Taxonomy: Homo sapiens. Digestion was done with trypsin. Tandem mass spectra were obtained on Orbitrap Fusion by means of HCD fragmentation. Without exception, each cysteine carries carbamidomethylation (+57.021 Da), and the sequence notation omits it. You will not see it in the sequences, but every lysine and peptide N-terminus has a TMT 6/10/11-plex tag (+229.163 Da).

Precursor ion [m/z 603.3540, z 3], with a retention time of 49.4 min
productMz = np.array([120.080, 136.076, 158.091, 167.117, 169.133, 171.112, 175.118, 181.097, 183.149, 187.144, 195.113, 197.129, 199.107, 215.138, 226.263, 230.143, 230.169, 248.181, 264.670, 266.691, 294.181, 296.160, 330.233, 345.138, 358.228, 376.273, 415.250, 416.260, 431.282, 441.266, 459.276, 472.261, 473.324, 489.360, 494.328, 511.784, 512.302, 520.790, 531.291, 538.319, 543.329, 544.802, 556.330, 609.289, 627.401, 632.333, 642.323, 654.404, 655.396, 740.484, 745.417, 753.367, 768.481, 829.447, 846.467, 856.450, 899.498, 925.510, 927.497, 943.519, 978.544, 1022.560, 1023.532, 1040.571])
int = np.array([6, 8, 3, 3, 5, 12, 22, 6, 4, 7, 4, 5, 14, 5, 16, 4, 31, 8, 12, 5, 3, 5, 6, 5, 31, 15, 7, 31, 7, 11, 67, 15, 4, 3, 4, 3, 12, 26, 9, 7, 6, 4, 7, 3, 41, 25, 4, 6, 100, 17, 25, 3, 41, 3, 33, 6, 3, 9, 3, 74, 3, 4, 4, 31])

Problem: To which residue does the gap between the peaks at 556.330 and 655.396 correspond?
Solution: Observed 99.066, residue mass 99.068, matched to valine (V).

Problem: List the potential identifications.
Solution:
  QTPVLPPTITDQIR: confident

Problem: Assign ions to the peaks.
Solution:
ion	m/z
y(1)-17	158.09
PP-28 internal	167.12
PV-28 internal	169.13
TP-28 internal	171.11
y(1)	175.12
TP-18 internal	181.10
TI-28 internal	187.14
PP internal	195.11
PV internal	197.13
TP internal	199.11
TI internal	215.14
whole tag	230.17
PPT internal	296.16
a(1)	330.23
TDQ internal	345.14
b(1)	358.23
y(3)	416.26
a(2)	431.28
b(2)-18	441.27
b(2)	459.28
y(8)(2+)	472.26
y(9)-18(2+)	511.78
y(9)(2+)	520.79
y(4)	531.29
b(3)-18	538.32
b(3)	556.33
a(4)	627.40
y(5)	632.33
b(4)	655.40
a(5)	740.48
y(6)	745.42
b(5)	768.48
y(7)-17	829.45
y(7)	846.47
y(8)-18	925.51
y(8)	943.52
y(9)-18	1022.56
y(9)	1040.57

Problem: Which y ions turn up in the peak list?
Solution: y1, y3, y4, y5, y6, y7, y8 and y9.

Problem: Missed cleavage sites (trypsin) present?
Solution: No site was missed.